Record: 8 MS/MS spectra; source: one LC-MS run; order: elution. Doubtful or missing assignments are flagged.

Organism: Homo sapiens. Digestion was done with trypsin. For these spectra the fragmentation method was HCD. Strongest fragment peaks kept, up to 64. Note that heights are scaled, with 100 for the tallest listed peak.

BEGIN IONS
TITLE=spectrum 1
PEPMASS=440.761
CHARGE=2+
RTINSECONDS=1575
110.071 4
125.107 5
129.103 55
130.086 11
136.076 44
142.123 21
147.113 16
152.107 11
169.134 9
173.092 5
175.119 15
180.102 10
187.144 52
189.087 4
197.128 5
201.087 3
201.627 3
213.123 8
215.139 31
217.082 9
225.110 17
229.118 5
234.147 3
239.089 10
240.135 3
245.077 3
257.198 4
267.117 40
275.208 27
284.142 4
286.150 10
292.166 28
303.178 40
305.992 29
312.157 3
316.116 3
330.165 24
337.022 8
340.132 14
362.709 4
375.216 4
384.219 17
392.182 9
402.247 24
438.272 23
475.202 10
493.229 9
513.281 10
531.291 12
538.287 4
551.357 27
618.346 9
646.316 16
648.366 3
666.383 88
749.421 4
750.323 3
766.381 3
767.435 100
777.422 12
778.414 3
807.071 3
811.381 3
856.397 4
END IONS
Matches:
- LTDLYKK 0.99
Molecular formula: C41H69N9O12 | Bond coverage: 6 of 6 | Source protein: Cryptochrome-1 (CRY1, Q16526) | Species: Homo sapiens
Fragment annotation:
129.103	y1-H2O
130.086	y1-NH3
136.076	immonium Y
147.113	y1
187.144	a2
189.087	int TD-CO
197.128	b2-H2O
215.139	b2
217.082	int TD
229.118	int DL
257.198	y2-H2O
275.208	y2
292.166	int YK
312.157	b3-H2O
330.165	b3
375.216	y6-H2O^2
384.219	y6^2
392.182	int DLY
438.272	y3
493.229	int TDLY
551.357	y4
648.366	y5-H2O
666.383	y5
749.421	y6-H2O
767.435	y6

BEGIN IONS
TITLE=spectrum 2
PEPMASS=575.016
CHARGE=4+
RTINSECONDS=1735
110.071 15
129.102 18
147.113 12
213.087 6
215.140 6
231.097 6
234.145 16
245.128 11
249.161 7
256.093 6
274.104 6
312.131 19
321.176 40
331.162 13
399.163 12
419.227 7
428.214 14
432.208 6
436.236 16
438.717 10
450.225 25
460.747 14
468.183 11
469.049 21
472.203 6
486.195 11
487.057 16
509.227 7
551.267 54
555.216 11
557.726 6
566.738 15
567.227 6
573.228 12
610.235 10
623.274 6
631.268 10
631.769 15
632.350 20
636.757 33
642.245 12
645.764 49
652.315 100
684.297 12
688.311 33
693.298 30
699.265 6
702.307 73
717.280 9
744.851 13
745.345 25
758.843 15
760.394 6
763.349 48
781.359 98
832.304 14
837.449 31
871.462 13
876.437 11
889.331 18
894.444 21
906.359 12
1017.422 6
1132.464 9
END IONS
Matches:
- SSHSSSSGN(+0.98)GKDSALLETTESSK 0.99
Molecular formula: C90H149N27O43 | Bond coverage: 17 of 22 | Source protein: Period circadian protein homolog 1 (PER1, O15534) | Species: Homo sapiens
Fragment annotation:
110.071	immonium H
129.102	y1-H2O
147.113	y1
213.087	int ET-H2O
231.097	int ET
234.145	y2
256.093	int DSA-H2O
274.104	int DSA
312.131	b3
321.176	y3
331.162	int KDS
399.163	b4
432.208	y4-H2O
438.717	y8-H2O^2
450.225	y4
468.183	b5-H2O
486.195	b5
551.267	y5
555.216	b6-H2O
557.726	b12-H2O^2
573.228	b6
636.757	b14-H2O^2
642.245	b7-H2O
645.764	b14^2
652.315	y6
693.298	b15-H2O^2
699.265	b8-H2O
702.307	b15^2
717.280	b8
758.843	b16^2
763.349	y7-H2O
781.359	y7
832.304	b9
876.437	y8-H2O
889.331	b10
894.444	y8
1017.422	b11

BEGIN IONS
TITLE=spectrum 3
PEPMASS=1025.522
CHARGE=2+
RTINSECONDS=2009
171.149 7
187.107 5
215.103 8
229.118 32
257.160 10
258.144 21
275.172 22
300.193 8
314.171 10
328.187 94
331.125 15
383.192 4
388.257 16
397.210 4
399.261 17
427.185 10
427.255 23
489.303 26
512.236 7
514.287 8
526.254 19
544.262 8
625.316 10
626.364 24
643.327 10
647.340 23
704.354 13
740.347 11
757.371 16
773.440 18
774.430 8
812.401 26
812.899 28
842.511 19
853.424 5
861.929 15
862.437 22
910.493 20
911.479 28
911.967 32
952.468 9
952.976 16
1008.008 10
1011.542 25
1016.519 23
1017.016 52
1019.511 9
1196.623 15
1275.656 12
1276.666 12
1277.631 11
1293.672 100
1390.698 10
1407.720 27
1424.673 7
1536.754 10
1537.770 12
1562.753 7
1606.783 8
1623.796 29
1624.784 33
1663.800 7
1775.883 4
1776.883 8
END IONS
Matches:
- IDVVSENPGQTHFHTIQK 0.99
Molecular formula: C90H140N26O29 | Bond coverage: 15 of 17 | Source protein: F-box/LRR-repeat protein 3 (FBXL3, Q9UKT7) | Species: Homo sapiens
Fragment annotation:
187.107	int VS
215.103	int DV
229.118	b2
257.160	y2-H2O
258.144	y2-NH3
275.172	y2
300.193	a3
314.171	int DVV
328.187	b3
331.125	int SEN
388.257	y3
399.261	a4
427.255	b4
489.303	y4
514.287	b5
625.316	b6-H2O
626.364	y5
643.327	b6
647.340	y11^2
704.354	y12^2
740.347	b7-NH3
757.371	b7
773.440	y6
812.401	y14^2
812.899	y14^2 iso1
853.424	y15-NH3^2
861.929	y15^2
862.437	y15^2 iso1
910.493	y7
911.479	y16^2
952.468	b17^2
952.976	b17^2 iso1
1011.542	y8
1016.519	precursor-H2O^2
1017.016	precursor-NH3^2
1196.623	y10
1275.656	y11-H2O
1276.666	y11-NH3
1277.631	b12
1293.672	y11
1390.698	y12-NH3
1407.720	y12
1424.673	b13
1536.754	y13
1537.770	y13 iso1
1606.783	y14-NH3
1623.796	y14
1775.883	b16
1776.883	b16 iso1

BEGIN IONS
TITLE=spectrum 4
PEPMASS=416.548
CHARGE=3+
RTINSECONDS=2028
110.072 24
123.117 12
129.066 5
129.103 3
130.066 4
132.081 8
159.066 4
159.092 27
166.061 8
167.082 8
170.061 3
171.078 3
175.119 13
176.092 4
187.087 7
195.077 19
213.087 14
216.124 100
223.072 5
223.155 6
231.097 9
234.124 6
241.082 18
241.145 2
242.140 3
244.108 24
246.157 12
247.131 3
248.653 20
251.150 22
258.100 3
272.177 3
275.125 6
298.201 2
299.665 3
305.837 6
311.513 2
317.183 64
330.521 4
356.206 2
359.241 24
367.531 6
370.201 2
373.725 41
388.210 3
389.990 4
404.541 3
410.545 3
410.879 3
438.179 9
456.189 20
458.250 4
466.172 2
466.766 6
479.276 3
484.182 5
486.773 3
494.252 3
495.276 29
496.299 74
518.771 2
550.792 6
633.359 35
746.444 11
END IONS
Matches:
- Q(+0.98)EGWIHHLAR 0.99
Molecular formula: C56H82N18O15 | Bond coverage: 8 of 9
Fragment annotation:
110.072	immonium H
159.092	immonium W
175.119	y1
223.155	int IH-CO
231.097	a2
241.082	b2-H2O
244.108	int GW
246.157	y2
247.131	int HH-CO
248.653	y4^2
251.150	int IH
275.125	int HH
311.513	y7^3
317.183	y5^2
330.521	y8^3
359.241	y3
373.725	y6^2
388.210	int IHH
410.545	precursor-H2O^3
410.879	precursor-H2O^3 iso1
458.250	y7-NH3^2
466.766	y7^2
479.276	y4-NH3
484.182	b4-H2O
494.252	int GWIH
495.276	y8^2
496.299	y4
550.792	y9-H2O^2
633.359	y5
746.444	y6

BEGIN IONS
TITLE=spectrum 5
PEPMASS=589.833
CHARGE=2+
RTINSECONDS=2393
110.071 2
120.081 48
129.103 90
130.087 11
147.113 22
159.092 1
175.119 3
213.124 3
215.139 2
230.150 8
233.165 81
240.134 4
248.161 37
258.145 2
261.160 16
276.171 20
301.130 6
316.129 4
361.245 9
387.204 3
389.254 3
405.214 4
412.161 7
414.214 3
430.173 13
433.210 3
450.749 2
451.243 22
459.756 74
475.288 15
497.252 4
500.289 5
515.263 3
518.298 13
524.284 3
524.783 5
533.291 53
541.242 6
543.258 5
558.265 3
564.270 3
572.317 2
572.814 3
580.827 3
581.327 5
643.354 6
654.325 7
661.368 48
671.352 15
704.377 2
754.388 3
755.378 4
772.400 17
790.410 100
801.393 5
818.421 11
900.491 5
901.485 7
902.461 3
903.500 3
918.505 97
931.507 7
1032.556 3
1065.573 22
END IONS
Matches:
- LFKEWNITK 0.99
Molecular formula: C57H87N13O14 | Bond coverage: 8 of 8 | Source protein: Cryptochrome-1 (CRY1, Q16526) | Species: Homo sapiens
Fragment annotation:
120.081	immonium F
129.103	y1-H2O
130.087	y1-NH3
147.113	y1
159.092	immonium W
215.139	int IT
230.150	y2-H2O
233.165	a2
240.134	int KE-H2O
248.161	y2
258.145	int KE
261.160	b2
276.171	int FK
301.130	int WN
316.129	int EW
361.245	y3
387.204	int FKE-H2O
389.254	b3
405.214	int FKE
412.161	int EWN-H2O
414.214	int WNI
430.173	int EWN
450.749	y7-H2O^2
451.243	y7-NH3^2
459.756	y7^2
475.288	y4
500.289	b4-H2O
515.263	int WNIT
518.298	b4
524.284	y8-H2O^2
524.783	y8-NH3^2
533.291	y8^2
543.258	int EWNI
558.265	int KEWN
580.827	precursor-H2O^2
643.354	y5-H2O
661.368	y5
704.377	b5
772.400	y6-H2O
790.410	y6
801.393	b6-NH3
818.421	b6
900.491	y7-H2O
901.485	y7-NH3
918.505	y7
931.507	b7
1032.556	b8
1065.573	y8

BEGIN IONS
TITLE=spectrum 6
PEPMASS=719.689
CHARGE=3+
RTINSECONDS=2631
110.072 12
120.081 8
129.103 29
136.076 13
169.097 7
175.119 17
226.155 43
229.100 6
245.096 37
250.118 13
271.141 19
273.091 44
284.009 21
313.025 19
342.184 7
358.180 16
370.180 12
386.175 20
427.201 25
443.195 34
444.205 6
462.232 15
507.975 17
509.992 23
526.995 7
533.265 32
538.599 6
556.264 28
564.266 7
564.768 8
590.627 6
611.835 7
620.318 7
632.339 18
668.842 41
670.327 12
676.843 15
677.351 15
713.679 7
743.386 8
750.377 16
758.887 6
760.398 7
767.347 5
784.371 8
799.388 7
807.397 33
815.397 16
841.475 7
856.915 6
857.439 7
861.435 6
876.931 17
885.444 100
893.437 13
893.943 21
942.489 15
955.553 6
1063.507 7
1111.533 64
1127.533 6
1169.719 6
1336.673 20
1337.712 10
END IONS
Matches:
- C(+57.02)LIGVNYPKPMVNHAEASR as its M+1 isotope 0.80
- C(+57.02)LIGVN(+0.98)YPKPMVNHAEASR 0.05
Source protein: Cryptochrome-1 (CRY1, Q16526) | Species: Homo sapiens
Fragment annotation, taking the likeliest candidate:
110.072	immonium H
136.076	immonium Y
175.119	y1
226.155	int PK
229.100	int PM
271.141	int GVN
462.232	y4
533.265	y5
556.264	y10^2
590.627	y16^3
620.318	y11^2
668.842	y12^2
670.327	y6
750.377	y13^2
767.347	y7-NH3
784.371	y7
807.397	y14^2
876.931	y16-NH3^2
885.444	y16^2
1111.533	y10
1336.673	y12

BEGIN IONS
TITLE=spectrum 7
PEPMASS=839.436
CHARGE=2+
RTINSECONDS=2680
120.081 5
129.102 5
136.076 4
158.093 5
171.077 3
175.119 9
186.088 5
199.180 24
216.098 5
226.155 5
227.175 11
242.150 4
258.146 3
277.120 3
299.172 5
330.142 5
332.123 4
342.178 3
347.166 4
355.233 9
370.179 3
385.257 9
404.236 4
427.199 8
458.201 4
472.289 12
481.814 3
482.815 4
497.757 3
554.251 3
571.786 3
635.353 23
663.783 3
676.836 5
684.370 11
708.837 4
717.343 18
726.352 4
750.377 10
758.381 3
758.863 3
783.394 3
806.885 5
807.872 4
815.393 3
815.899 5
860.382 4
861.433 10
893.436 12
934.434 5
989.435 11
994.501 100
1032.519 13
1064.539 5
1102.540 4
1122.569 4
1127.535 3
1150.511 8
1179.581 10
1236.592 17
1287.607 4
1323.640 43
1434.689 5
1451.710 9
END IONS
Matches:
- ILQSGGQPFDYSPIR 0.99
Molecular formula: C76H116N20O23 | Bond coverage: 11 of 14 | Source protein: Period circadian protein homolog 2 (PER2, O15055) | Species: Homo sapiens
Fragment annotation:
120.081	immonium F
136.076	immonium Y
158.093	y1-NH3
175.119	y1
186.088	int GQ
199.180	a2
216.098	int QS
227.175	b2
242.150	int LQ
330.142	int QSGG
355.233	b3
385.257	y3
472.289	y4
497.757	y8^2
635.353	y5
684.370	b7
717.343	y13-H2O^2
726.352	y13^2
750.377	y6
994.501	y8
1122.569	y9
1179.581	y10
1236.592	y11
1323.640	y12
1434.689	y13-NH3
1451.710	y13

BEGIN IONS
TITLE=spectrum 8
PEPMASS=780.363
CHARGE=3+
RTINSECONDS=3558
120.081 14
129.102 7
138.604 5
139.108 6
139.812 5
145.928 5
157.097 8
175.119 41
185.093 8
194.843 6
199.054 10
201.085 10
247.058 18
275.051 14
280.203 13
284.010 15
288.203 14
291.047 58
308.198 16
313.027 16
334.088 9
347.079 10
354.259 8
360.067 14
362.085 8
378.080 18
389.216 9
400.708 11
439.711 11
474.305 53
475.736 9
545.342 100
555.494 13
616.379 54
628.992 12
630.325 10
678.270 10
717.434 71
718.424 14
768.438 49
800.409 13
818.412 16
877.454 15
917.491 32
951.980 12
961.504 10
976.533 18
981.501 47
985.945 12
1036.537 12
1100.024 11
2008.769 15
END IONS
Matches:
- C(+57.02)MSPPISMAETSAVC(+57.02)TAASVIR 0.90
Molecular formula: C95H163N27O33S4 | Bond coverage: 8 of 21 | Source protein: 2-hydroxyacyl-CoA lyase 1 (HACL1, Q9UJ83) | Species: Homo sapiens
Fragment annotation:
175.119	y1
288.203	y2
308.198	int PPI
474.305	y4
545.342	y5
616.379	y6
717.434	y7
877.454	y8
976.533	y9